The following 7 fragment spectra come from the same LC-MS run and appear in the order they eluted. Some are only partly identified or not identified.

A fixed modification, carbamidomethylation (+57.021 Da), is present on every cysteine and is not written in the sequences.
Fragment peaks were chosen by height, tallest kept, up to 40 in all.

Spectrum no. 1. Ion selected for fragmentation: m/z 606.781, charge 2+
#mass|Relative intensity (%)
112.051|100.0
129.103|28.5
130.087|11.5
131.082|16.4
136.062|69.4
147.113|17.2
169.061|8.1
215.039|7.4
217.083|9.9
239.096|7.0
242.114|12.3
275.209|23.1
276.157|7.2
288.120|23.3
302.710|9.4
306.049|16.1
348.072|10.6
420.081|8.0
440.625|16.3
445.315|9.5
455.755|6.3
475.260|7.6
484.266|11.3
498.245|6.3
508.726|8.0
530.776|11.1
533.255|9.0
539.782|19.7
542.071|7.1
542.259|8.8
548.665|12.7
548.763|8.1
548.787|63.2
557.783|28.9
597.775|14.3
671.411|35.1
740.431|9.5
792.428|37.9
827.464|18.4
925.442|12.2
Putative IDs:
1. [+42.0106]-SGTSS[+79.9663]PEAVKK [95%]
2. [+42.0106]-SGTS[+79.9663]SPEAVKK [5%]
Positional isomers that this scan does not fully resolve.
Modified residues: acetylation on the N-terminus and phosphorylation on S5
Formula: C47H82N13O22P
Bonds covered: 6 of 10
Observed mass: 1211.547 Da
Residues whose order the peaks leave open: G2-T3, S4-S5, P6-E7, A8-V9
Assigned peaks under the best match: y1-H2O at 129.103; y1-NH3 at 130.087; y1 at 147.113; b2-H2O at 169.061; y2 at 275.209; b3 at 288.120; y4 at 445.315; y10-H2O²⁺ at 533.255; y10²⁺ at 542.259; p-H2O²⁺ at 597.775; y6 at 671.411; y7-H3PO4 at 740.431; y8-H3PO4 at 827.464; y8 at 925.442

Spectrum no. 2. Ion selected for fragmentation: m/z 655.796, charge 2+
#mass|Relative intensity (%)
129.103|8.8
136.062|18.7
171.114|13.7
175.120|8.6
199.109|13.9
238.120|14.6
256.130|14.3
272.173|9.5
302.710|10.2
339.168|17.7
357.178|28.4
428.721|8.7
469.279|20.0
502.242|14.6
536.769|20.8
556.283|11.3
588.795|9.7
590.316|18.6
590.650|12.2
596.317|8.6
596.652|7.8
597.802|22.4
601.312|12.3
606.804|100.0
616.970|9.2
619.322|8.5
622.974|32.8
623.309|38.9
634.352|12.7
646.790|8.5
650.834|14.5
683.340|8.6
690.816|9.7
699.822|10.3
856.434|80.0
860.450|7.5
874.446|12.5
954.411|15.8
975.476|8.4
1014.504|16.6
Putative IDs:
1. TPGTPGT[+79.9663]PSYPR [90%]
2. TPGTPGTPS[+79.9663]YPR [10%]
Positional isomers that this scan does not fully resolve.
Modified residues: phosphorylation on T7
Formula: C54H84N15O21P
Bonds covered: 6 of 11
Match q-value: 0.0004
Observed mass: 1309.577 Da
Residues whose order the peaks leave open: T1-P2, P5-T7, P8-Y10
Assigned peaks under the best match: a2 at 171.114; y1 at 175.120; b2 at 199.109; b3-H2O at 238.120; b3 at 256.130; y2 at 272.173; b4-H2O at 339.168; b4 at 357.178; y8-H3PO4²⁺ at 428.721; y11-H3PO4²⁺ at 556.283; y5-H2O at 601.312; p-H3PO4²⁺ at 606.804; y5 at 619.322; p-H2O²⁺ at 646.790; y8-H3PO4 at 856.434; y8 at 954.411; y10-H3PO4 at 1014.504

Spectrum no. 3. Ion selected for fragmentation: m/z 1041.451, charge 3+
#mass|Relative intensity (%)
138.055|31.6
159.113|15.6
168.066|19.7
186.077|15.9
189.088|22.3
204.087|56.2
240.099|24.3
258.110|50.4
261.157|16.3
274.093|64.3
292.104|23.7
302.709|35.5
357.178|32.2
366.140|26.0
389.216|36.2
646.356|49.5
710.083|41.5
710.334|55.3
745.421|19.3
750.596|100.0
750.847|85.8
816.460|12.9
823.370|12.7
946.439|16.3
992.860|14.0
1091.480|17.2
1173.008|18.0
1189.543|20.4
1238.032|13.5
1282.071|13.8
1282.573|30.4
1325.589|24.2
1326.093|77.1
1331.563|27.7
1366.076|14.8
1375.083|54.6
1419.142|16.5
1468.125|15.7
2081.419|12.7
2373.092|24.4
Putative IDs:
1. STSVSGEMYTLEHNDGSQS[+79.9663]DTAVGTVGAGGK [60%]
2. STSVSGEMYTLEHNDGS[+79.9663]QSDTAVGTVGAGGK [20%]
3. STSVSGEMYTLEHNDGSQSDT[+79.9663]AVGTVGAGGK [5%]
4. STSVSGEMYT[+79.9663]LEHNDGSQSDTAVGTVGAGGK [5%]
Positional isomers that this scan does not fully resolve.
Observed mass: 3121.331 Da
Assigned peaks under the best match: b2 at 189.088; b3-H2O at 258.110; y3 at 261.157; b4-H2O at 357.178; y5 at 389.216; y8 at 646.356; y9 at 745.421; y10 at 816.460; y24²⁺ at 1238.032; y26-H3PO4²⁺ at 1282.071; y26-H3PO4²⁺ isotope at 1282.573; y27-H3PO4²⁺ at 1325.589; y27-NH3²⁺ at 1366.076

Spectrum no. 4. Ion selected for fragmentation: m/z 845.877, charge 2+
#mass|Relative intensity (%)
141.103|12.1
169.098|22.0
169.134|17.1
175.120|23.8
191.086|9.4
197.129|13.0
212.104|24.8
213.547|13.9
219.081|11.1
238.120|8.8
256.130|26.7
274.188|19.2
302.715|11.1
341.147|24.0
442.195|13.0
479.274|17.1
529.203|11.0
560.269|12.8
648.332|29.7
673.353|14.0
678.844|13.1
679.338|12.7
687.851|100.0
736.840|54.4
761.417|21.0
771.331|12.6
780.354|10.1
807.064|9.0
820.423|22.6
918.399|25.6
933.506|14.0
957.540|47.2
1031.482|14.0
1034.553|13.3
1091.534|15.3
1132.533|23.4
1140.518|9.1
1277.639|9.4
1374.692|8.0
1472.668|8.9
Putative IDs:
1. MSPNETLFLES[+79.9663]TNK [65%]
2. MSPNETLFLEST[+79.9663]NK [35%]
Positional isomers that this scan does not fully resolve.
Observed mass: 1689.739 Da
Assigned peaks under the best match: a2 at 191.086; int PN at 212.104; b2 at 219.081; int PNE at 341.147; int PNET at 442.195; y4 at 529.203; y5-H3PO4 at 560.269; y6-H3PO4 at 673.353; y12-H3PO4²⁺ at 687.851; y12²⁺ at 736.840; y6 at 771.331; y13²⁺ at 780.354; y7-H3PO4 at 820.423; y7 at 918.399; y8-H3PO4 at 933.506; y8 at 1031.482; y9-H3PO4 at 1034.553; y9 at 1132.533; y11-H3PO4 at 1277.639; y12-H3PO4 at 1374.692; y12 at 1472.668

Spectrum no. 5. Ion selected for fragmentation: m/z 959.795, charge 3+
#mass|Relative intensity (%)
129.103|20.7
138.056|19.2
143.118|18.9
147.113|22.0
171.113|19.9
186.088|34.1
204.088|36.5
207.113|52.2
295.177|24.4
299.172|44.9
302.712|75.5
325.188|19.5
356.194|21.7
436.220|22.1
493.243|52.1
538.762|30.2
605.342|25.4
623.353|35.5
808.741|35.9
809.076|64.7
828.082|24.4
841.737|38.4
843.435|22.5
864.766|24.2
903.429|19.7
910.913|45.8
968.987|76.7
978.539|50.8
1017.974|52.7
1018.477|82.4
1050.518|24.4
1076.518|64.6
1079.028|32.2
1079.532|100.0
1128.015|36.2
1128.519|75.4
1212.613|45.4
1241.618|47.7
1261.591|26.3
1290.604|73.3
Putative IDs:
1. GLQGPGLGYPTSSTEDLQPGHSSAS[+79.9663]LIK [35%]
2. GLQGPGLGYPTSSTEDLQPGHSS[+79.9663]ASLIK [30%]
3. GLQGPGLGYPTSSTEDLQPGHS[+79.9663]SASLIK [20%]
Positional isomers that this scan does not fully resolve.
Observed mass: 2876.363 Da
Assigned peaks under the best match: y1-H2O at 129.103; a2 at 143.118; y1 at 147.113; b2 at 171.113; int QG at 186.088; b3 at 299.172; int GPGL at 325.188; b4 at 356.194; b5-NH3 at 436.220; b6-NH3 at 493.243; y10²⁺ at 538.762; b7-H2O at 605.342; b7 at 623.353; b9 at 843.435; y19-H3PO4²⁺ at 968.987; y10-H3PO4 at 978.539; y19²⁺ at 1017.974; y19²⁺ isotope at 1018.477; y20-H3PO4²⁺ at 1050.518; y10 at 1076.518; y21-H3PO4²⁺ at 1079.028; y21²⁺ at 1128.015; y21²⁺ isotope at 1128.519; y24-H3PO4²⁺ at 1212.613; y24²⁺ at 1261.591

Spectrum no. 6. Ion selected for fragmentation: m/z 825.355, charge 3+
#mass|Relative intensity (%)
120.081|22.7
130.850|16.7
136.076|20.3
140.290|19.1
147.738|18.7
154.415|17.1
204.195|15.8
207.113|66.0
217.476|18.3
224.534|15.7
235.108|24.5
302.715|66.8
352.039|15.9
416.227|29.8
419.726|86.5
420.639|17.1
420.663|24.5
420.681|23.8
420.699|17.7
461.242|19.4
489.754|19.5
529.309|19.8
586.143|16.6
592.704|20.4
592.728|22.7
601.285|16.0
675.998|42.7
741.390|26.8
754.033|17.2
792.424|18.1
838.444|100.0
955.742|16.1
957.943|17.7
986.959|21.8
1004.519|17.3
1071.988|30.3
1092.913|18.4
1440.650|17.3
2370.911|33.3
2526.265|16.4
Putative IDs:
1. SFS[+79.9663]TGSDLGHWVTT[+79.9663]PPDIPGSR [40%]
2. SFS[+79.9663]TGSDLGHWVT[+79.9663]TPPDIPGSR [15%]
3. SFST[+79.9663]GSDLGHWVTT[+79.9663]PPDIPGSR [10%]
Positional isomers that this scan does not fully resolve.
Observed mass: 2473.043 Da
Assigned peaks under the best match: imm(F) at 120.081; a2 at 207.113; b2 at 235.108; y4 at 416.227; y8²⁺ at 419.726; y9-H3PO4²⁺ at 461.242; y5 at 529.309; y11-H2O²⁺ at 601.285; y7 at 741.390; y8 at 838.444; y17²⁺ at 957.943

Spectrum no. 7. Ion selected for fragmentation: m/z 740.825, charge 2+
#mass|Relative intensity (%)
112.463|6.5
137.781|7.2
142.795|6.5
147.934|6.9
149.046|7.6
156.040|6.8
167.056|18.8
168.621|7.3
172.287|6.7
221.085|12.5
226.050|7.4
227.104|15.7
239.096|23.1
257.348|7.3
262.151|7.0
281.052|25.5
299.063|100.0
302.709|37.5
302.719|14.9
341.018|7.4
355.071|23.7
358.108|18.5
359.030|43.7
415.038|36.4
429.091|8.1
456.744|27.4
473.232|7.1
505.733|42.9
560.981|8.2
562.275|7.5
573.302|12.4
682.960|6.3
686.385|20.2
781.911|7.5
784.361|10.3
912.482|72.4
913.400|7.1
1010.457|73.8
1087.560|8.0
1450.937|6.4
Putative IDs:
1. [-17.0265]-QDMLPEIES[+79.9663]LSR [95%]
Modified residues: cyclisation to pyroglutamate on the N-terminus and phosphorylation on S9
Formula: C59H98N15O25PS
Bonds covered: 5 of 11
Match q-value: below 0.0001
Observed mass: 1479.635 Da
Residues whose order the peaks leave open: Q1-M3, I7-L10, S11-R12
Assigned peaks: y2 at 262.151; b3 at 358.108; y8-H3PO4²⁺ at 456.744; y8²⁺ at 505.733; y9²⁺ at 562.275; y5-H3PO4 at 573.302; y6-H3PO4 at 686.385; y6 at 784.361; y8-H3PO4 at 912.482; y7 at 913.400; y8 at 1010.457

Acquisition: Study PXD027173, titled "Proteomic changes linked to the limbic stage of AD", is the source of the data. The analysed material came from Homo sapiens. Postmortem brain regions affected in the limbic stage of Alzheimer's disease (Braak III-IV) were compared with control brains by global proteomics, acetylation stoichiometry and phosphoproteomics. The regions are total hippocampus, CA1, entorhinal cortex and perirhinal cortex. Only 7 runs are deposited here, all from Alzheimer's disease tissue, mostly phosphoproteome runs. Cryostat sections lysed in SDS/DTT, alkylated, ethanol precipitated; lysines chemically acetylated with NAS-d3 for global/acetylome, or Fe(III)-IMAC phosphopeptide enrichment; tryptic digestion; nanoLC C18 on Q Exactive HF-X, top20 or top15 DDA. The digest was prepared with trypsin. Fragmentation was done with HCD.